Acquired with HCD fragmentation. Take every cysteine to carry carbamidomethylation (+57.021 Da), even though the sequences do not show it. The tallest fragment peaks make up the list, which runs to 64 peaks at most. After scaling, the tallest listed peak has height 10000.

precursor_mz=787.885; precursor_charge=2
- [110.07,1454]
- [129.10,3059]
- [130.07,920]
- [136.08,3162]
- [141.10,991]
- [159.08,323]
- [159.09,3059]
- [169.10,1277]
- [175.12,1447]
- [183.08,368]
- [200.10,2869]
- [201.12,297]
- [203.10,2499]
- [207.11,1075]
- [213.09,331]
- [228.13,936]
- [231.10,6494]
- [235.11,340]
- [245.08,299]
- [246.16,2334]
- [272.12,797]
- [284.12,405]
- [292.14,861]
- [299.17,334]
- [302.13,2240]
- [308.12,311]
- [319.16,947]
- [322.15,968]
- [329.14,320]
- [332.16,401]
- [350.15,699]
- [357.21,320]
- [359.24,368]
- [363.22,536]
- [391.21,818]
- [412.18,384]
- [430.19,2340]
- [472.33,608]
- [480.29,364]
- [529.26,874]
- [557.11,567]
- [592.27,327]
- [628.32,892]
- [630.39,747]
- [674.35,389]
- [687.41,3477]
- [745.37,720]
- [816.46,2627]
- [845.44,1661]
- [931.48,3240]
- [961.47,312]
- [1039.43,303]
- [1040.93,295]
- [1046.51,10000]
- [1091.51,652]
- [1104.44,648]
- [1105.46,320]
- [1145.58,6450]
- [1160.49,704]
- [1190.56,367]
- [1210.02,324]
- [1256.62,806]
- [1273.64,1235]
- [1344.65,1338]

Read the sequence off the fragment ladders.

The 2+ precursor ion, m/z 787.885, has neutral mass 1573.755 Da.

Beginning at water plus a proton (19.018), read the y ions from the C-terminus:
y1 175.12: +156.10 = R
y2 246.16: +71.04 = A
y3 359.24: +113.08 = L/I
y4 472.33: +113.09 = L/I
y6 630.39: +158.06 = possibly A + S, or G + T
y7 687.41: +57.02 = G
y8 816.46: +129.05 = E
y9 931.48: +115.02 = D
y10 1046.51: +115.03 = D
y11 1145.58: +99.07 = V
y12 1273.64: +128.06 = Q
The last y ion falls 301.12 short of MH+, which corresponds to possibly D + W

The b series is read from the N-terminus and starts from a proton (1.007):
b2 231.10: +230.09 = possibly E + T, or M + V
b3 302.13: +71.03 = A
b4 430.19: +128.06 = Q
b5 529.26: +99.07 = V

Partial sequence: {230.09}AQVDDEG{158.06}LLAR. Read L as L or I.

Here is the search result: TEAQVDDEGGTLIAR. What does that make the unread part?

TE accounts for the 230.09 gap (calc. 230.090).
GT accounts for the 158.06 gap (calc. 158.069).
Calculated mass 1573.758 Da; observed 1573.755 Da.

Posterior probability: 0.99
Ions assigned:
| m/z | ion |
|---|---|
| 1046.51 | y10 |
| 231.10 | b2 |
| 1145.58 | y11 |
| 687.41 | y7 |
| 931.48 | y9 |
| 200.10 | internal AQ |
| 816.46 | y8 |
| 203.10 | a2 |
| 430.19 | b4 |
| 246.16 | y2 |
| 302.13 | b3 |
| 175.12 | y1 |
| 1273.64 | y12 |
| 228.13 | internal QV |
| 628.32 | y12-H2O++ |
| 529.26 | b5 |
| 630.39 | y6 |
| 472.33 | y4 |
| 284.12 | b3-H2O |
| 412.18 | b4-H2O |
| 359.24 | y3 |
| 299.17 | internal AQV |
| 213.09 | b2-H2O |
| 329.14 | internal EAQ |
| 245.08 | internal DE |